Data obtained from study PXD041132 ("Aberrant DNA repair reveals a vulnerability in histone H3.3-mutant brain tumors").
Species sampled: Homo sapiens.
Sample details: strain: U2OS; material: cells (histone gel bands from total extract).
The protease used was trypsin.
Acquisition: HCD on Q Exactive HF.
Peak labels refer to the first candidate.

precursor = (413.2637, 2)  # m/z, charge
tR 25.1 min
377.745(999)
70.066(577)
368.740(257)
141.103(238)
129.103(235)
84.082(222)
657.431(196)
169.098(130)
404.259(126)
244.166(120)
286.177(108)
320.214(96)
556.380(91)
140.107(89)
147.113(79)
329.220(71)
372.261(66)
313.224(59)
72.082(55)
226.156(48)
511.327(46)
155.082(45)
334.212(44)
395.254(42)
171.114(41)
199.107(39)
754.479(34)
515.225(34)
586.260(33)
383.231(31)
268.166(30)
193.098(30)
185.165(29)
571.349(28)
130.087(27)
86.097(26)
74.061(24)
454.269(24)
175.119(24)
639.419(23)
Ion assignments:
147.11 → y1 +K
244.17 → y2 +P
372.26 → y3 +K
556.38 → y4 +K(prop)
657.43 → y5 +T
329.22 → y5^2
754.48 → y6 +P
377.75 → y6^2
169.10 → b2 +AP
454.27 → b4 +TK(prop)
129.10 → y1-18
130.09 → y1-17
226.16 → y2-18
639.42 → y5-18
320.21 → y5-18^2
368.74 → y6-18^2
141.10 → a2
404.26 → prec-18^2
171.11 → int(PT-28)
199.11 → int(PT)
268.17 → int(TK(prop)-18)
286.18 → int(TK(prop))
313.22 → int(K(prop)K)
383.23 → int(PTK(prop))
511.33 → int(PTK(prop)K)
70.07 → immonium P
74.06 → immonium T
84.08 → immonium K-17
Assignment: APTK(prop)KPK (90%)